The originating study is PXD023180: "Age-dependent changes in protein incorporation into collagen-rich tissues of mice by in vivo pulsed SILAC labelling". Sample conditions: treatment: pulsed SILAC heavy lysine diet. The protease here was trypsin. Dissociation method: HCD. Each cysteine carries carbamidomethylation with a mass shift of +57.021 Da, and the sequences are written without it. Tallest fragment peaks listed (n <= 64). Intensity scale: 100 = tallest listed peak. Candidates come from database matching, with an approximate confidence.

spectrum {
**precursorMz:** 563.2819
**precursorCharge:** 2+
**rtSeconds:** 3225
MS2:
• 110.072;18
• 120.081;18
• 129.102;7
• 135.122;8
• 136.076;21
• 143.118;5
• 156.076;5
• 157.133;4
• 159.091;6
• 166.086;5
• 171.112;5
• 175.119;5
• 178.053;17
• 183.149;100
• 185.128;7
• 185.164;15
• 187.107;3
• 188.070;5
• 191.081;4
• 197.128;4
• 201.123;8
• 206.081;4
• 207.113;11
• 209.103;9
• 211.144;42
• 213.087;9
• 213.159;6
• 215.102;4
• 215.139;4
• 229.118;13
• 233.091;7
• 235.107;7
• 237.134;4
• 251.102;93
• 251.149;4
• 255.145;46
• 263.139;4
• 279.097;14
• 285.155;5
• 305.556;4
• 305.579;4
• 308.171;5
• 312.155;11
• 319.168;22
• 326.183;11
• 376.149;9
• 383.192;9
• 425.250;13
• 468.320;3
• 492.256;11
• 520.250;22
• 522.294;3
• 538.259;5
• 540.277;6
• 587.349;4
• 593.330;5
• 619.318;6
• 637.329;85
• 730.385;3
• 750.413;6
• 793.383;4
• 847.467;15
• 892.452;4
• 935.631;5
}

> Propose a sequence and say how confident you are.
DYPLPDVAHV
Confidence: 99%

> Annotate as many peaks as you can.
110.072 immonium H | 136.076 immonium Y | 143.118 VA-CO internal | 171.112 VA internal | 183.149 PL-CO internal | 187.107 DV-CO internal | 209.103 AH internal | 211.144 PL internal | 213.087 PD internal | 215.102 DV internal | 237.134 y2-H2O | 251.102 a2 | 255.145 y2 | 279.097 b2 | 308.171 y3-H2O | 312.155 PDV internal | 319.168 y6²⁺ | 326.183 y3 | 376.149 b3 | 383.192 PDVA internal | 425.250 y4 | 520.250 PDVAH internal | 522.294 PLPDV internal | 540.277 y5 | 593.330 PLPDVA internal | 619.318 y6-H2O | 637.329 y6 | 750.413 y7 | 847.467 y8

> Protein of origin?
Cytochrome c oxidase subunit 4 isoform 1, mitochondrial (Cox4i1, P19783), residues 43 to 52.

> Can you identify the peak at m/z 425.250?
The signal at m/z 425.250 corresponds to y4, namely the last 4 residues (VAHV), charge 1+.